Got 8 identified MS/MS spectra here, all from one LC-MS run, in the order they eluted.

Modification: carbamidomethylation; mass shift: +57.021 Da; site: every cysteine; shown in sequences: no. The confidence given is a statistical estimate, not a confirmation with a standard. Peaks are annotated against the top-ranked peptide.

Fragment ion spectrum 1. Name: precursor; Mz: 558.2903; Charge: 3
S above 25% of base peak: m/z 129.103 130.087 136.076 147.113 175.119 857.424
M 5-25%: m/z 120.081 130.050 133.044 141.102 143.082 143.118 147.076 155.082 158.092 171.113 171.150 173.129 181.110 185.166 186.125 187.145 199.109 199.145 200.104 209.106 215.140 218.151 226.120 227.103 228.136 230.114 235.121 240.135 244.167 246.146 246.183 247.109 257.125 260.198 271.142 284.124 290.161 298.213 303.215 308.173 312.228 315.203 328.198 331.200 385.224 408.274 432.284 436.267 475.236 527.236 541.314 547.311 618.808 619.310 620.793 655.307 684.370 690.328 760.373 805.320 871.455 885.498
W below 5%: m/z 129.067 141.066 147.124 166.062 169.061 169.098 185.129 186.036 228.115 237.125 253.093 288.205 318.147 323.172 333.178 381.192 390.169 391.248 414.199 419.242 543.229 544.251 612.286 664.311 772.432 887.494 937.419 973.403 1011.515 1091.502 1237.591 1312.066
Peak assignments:
y1: 147.113
y2: 246.183
y3++: 173.129
y4: 432.284
y5: 547.311
y6: 684.370
b2: 186.125
b4: 436.267
b10++: 620.793
b11++: 664.311
y1-H2O: 129.103
y1-NH3: 130.087
b2-NH3: 169.098
b3-H2O++: 141.102
b4-NH3: 419.242
b6-NH3++: 323.172
b10-NH3++: 612.286
b11-H2O++: 655.307
a4: 408.274
internal GIH: 308.173
internal PEY: 390.169
internal PEYYHD: 805.320
Y immonium: 136.076
Leading candidate: KGIHPEYYHDSVVK isolated at M+1
Assignment confidence: very strong
Next best: -
Calculated monoisotopic mass: 1670.8417 Da

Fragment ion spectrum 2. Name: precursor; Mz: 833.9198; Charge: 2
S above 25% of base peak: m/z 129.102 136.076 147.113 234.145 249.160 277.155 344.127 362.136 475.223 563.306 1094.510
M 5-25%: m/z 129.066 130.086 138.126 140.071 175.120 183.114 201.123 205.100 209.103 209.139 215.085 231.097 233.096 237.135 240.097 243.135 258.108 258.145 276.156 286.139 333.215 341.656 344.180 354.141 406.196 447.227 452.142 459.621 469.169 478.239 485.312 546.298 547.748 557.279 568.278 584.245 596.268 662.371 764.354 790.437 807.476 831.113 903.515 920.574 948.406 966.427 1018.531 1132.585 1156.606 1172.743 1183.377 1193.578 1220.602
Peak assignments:
y1: 147.113
y2: 234.145
y3: 333.215
y5: 563.306
y6: 662.371
y7: 790.437
y8: 903.515
y9: 1018.531
y10: 1132.585
b2: 277.155
b3: 406.196
y1-H2O: 129.102
y1-NH3: 130.086
a2: 249.160
Y immonium: 136.076
Leading candidate: YLEQNDIQVTEVSK isolated at M+1
Assignment confidence: very strong
Next best: -
Calculated monoisotopic mass: 1664.8257 Da

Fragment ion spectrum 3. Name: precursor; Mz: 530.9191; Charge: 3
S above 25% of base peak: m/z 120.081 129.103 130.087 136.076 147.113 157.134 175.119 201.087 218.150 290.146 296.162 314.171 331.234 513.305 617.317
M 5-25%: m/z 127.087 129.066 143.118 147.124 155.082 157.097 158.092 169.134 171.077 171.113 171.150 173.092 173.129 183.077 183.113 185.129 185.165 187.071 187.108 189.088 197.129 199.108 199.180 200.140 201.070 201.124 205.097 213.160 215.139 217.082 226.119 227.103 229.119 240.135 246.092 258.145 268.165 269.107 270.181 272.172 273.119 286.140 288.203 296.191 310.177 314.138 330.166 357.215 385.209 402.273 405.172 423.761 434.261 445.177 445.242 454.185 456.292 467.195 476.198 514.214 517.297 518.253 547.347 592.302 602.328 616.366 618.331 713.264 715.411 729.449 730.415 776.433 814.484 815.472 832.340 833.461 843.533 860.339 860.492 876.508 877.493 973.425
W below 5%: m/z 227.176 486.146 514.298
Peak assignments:
y1: 175.119
y2: 290.146
y3: 405.172
y4: 518.253
y5: 617.317
y6: 730.415
y7: 877.493
b2: 269.107
b7: 713.264
b8: 860.339
b9: 973.425
y1-NH3: 158.092
y2-NH3: 273.119
a8: 832.340
F immonium: 120.081
Leading candidate: MHGTGNDFIVIDDR isolated at M+1
Assignment confidence: very strong
Next best: -
Calculated monoisotopic mass: 1588.7304 Da

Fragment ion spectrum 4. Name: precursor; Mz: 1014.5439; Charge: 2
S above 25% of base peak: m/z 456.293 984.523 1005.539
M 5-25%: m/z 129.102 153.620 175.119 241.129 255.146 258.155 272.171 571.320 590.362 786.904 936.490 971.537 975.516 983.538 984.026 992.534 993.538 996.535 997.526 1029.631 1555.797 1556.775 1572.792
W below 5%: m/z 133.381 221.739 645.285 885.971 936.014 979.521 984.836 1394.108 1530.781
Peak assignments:
y1: 175.119
y2: 272.171
y4: 456.293
y5: 571.320
y9: 971.537
y16++: 885.971
b2: 258.155
b14: 1572.792
b14++: 786.904
y2-NH3: 255.146
b2-NH3: 241.129
prec-H2O++: 1005.539
Leading candidate: TRPQMSTVRPGVFN[+0.9840]ALPR
Assignment confidence: strong
Next best: -
Calculated monoisotopic mass: 2027.0735 Da

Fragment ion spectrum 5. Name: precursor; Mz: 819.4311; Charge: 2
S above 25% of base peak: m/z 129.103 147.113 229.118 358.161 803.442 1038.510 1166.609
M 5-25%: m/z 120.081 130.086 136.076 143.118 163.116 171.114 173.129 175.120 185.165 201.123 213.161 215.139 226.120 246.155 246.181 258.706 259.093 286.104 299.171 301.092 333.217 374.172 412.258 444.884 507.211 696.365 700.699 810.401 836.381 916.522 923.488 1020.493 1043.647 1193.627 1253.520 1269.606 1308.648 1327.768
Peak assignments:
y1: 147.113
y2: 246.181
y3: 333.217
y6: 696.365
y7: 810.401
y8: 923.488
y9: 1038.510
y10: 1166.609
b2: 229.118
b3: 358.161
y1-H2O: 129.103
y1-NH3: 130.086
y9-H2O: 1020.493
a2: 201.123
F immonium: 120.081
Leading candidate: VEEIKDINFSESVK isolated at M+1
Assignment confidence: very strong
Next best: -
Calculated monoisotopic mass: 1635.8356 Da

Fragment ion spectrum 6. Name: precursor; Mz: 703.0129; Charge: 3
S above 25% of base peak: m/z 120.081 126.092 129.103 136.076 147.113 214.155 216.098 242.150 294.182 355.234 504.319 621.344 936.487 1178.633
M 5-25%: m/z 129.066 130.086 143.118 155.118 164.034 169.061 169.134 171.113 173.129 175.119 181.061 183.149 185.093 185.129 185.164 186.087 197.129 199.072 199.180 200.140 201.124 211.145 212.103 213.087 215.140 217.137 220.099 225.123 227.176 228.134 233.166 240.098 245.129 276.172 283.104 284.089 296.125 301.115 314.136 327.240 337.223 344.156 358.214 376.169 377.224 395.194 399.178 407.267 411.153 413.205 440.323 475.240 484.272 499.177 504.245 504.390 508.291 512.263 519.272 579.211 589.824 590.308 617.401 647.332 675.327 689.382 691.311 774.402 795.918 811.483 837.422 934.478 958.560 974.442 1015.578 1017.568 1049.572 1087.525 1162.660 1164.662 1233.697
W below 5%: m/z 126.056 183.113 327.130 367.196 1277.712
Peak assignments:
y1: 147.113
y2: 294.182
y3: 407.267
y4: 504.319
y5: 617.401
y7: 811.483
y8: 958.560
y9: 1015.578
y9++: 508.291
y10: 1178.633
y10++: 589.824
y11: 1277.712
y14++: 795.918
b2: 216.098
b3: 344.156
y1-H2O: 129.103
y1-NH3: 130.086
y2-H2O: 276.172
b2-NH3: 199.072
b3-NH3: 327.130
b5-NH3: 499.177
internal PDT-H2O: 296.125
internal QGD: 301.115
internal PDT: 314.136
internal PLF: 358.214
internal GFGH: 399.178
internal PDTV: 413.205
F immonium: 120.081
Y immonium: 136.076
Leading candidate: SQQGDPDTVYGFGHIPLFK isolated at M+1
Assignment confidence: very strong
Next best: -
Calculated monoisotopic mass: 2105.0218 Da

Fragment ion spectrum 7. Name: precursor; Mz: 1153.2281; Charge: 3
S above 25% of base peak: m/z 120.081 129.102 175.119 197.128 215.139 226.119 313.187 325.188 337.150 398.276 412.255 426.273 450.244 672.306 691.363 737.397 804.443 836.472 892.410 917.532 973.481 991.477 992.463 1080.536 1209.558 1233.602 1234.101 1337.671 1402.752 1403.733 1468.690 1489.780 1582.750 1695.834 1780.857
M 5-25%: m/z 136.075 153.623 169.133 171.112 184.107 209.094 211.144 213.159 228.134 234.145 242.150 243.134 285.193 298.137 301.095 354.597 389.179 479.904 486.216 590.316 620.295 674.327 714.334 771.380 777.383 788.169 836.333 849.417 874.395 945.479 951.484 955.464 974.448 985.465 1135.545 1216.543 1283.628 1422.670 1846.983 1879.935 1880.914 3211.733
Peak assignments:
y1: 175.119
y3: 450.244
y6: 737.397
y7: 836.472
y8: 951.484
y9: 1080.536
y10: 1209.558
y11: 1337.671
y12: 1468.690
y13: 1582.750
y14: 1695.834
y16++: 955.464
y19++: 1135.545
y21++: 1233.602
b2: 243.134
b4: 486.216
b6: 777.383
b7: 892.410
b8: 991.477
b7-H2O: 874.395
b8-H2O: 973.481
b8-NH3: 974.448
a2: 215.139
internal PVQ: 325.188
internal PVQTMD: 672.306
F immonium: 120.081
Y immonium: 136.075
y21++ 13C: 1234.101
Leading candidate: ELENKYDVPVQTMDVLNMKEEDVTSVFQR isolated at M+1
Assignment confidence: strong
Next best: ELENKYDVPVQ[+0.9840]TMDVLNMKEEDVTSVFQR (very weak)
Either deamidation, or the instrument picked a heavier isotope.
Calculated monoisotopic mass: 3455.6589 Da

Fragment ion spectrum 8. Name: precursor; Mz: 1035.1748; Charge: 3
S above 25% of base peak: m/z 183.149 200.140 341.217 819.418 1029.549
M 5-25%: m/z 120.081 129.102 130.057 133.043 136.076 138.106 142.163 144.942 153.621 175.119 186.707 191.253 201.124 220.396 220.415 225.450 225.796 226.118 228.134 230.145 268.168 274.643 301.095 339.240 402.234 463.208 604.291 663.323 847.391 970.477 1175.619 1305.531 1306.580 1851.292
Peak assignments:
y1: 175.119
y3: 463.208
y5: 663.323
y7: 819.418
y9: 1029.549
b2: 228.134
b3: 341.217
a2: 200.140
internal SL: 201.124
internal PIG: 268.168
F immonium: 120.081
C(cam) immonium: 133.043
Y immonium: 136.076
Leading candidate: NIIYPAHGSLFDIDEDCLPIGVSIQCR isolated at M+1
Assignment confidence: strong
Next best: -
Calculated monoisotopic mass: 3101.4950 Da

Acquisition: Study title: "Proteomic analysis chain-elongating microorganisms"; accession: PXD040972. Proteolysis was carried out with trypsin. The instrument in this experiment was Q Exactive; ions were fragmented by HCD.